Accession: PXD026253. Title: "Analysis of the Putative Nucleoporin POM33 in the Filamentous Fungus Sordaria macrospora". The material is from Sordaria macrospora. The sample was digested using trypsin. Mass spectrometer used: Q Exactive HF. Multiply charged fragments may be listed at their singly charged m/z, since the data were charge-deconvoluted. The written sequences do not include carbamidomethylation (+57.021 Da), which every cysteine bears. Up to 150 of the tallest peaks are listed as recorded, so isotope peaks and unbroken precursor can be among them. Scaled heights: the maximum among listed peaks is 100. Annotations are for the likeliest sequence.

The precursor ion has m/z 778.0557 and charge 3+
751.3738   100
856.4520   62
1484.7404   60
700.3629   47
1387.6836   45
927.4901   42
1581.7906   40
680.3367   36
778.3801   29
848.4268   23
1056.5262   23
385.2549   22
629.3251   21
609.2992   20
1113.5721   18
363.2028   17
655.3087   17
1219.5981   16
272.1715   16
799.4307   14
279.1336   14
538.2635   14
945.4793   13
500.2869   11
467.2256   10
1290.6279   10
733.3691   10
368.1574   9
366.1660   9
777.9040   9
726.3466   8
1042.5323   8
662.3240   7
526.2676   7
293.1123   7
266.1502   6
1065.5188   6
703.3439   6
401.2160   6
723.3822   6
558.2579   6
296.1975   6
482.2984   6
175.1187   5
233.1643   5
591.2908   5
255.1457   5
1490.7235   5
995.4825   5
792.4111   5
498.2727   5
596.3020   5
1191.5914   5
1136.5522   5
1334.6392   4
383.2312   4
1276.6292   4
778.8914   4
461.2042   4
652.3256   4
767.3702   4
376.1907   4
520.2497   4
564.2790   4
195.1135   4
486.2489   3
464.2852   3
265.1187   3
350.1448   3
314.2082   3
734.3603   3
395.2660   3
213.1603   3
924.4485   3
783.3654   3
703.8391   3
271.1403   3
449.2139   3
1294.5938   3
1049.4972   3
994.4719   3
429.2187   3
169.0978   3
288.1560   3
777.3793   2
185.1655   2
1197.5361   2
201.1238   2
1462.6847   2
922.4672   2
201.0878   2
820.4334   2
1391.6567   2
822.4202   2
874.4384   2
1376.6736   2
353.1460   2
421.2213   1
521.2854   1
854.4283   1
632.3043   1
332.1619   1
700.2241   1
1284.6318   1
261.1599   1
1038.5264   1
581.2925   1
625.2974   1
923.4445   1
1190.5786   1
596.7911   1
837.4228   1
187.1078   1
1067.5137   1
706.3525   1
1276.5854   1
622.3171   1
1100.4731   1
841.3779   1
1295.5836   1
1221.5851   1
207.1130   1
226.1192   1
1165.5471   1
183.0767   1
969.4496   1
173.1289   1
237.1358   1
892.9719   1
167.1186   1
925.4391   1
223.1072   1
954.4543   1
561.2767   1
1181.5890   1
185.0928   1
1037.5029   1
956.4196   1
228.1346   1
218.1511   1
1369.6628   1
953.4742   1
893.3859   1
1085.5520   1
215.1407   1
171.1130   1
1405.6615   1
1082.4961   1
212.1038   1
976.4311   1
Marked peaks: 167.12 is internal PP-CO; 169.10 is internal AP; 171.11 is internal VA; 175.12 is y1+; 183.08 is internal EA-H2O; 195.11 is internal PP; 201.09 is internal EA; 228.13 is internal AGV; 237.14 is internal HV; 255.15 is y2-NH3+; 265.12 is internal YE-CO; 266.15 is internal APP; 272.17 is y2+; 293.11 is internal YE; 332.16 is internal PAY; 350.14 is b3-H2O+; 363.20 is internal APPP; 368.16 is b3+; 376.19 is b8++; 385.25 is y3+; 449.21 is b4-H2O+; 461.20 is internal PAYE; 467.23 is b4+; 500.29 is y4+; 520.25 is b5-H2O+; 526.27 is internal PPPAY; 538.26 is b5+; 558.26 is internal PPAYE; 591.29 is b6-H2O+; 609.30 is b6+; 629.33 is y5+; 655.31 is internal PPPAYE; 662.32 is b7-H2O+; 680.34 is b7+; 700.36 is y6+; 703.34 is b14++; 703.84 is b14++ M+1; 723.38 is a8+; 733.37 is b8-H2O+; 734.36 is y14-NH3++; 751.37 is b8+; 767.37 is b16++; 799.43 is y7+; 820.43 is a9+; 848.43 is b9+; 856.45 is y8+; 927.49 is y9+; 945.48 is b10+; 1038.53 is y10-H2O+; 1042.53 is b11+; 1056.53 is y10+; 1113.57 is b12+; 1219.60 is y11+; 1276.63 is b13+; 1290.63 is y12+; 1387.68 is y13+; 1484.74 is y14+; 1581.79 is y15+
Peptide call: ETHVAAAAPPPAYEAGVAEDLPR (prob. 99%)
Modified residues: none; Molecular formula: C103H158N28O34; Calculated mass: 2331.1495 Da; Bonds covered: 20 of 22; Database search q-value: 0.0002; Protein match: Amino acid permease/ SLC12A domain-containing protein (SMACR_07244, A0A8S8ZL25); Precursor neutral mass: 2331.145 Da; Order not shown by the fragments: E1-H3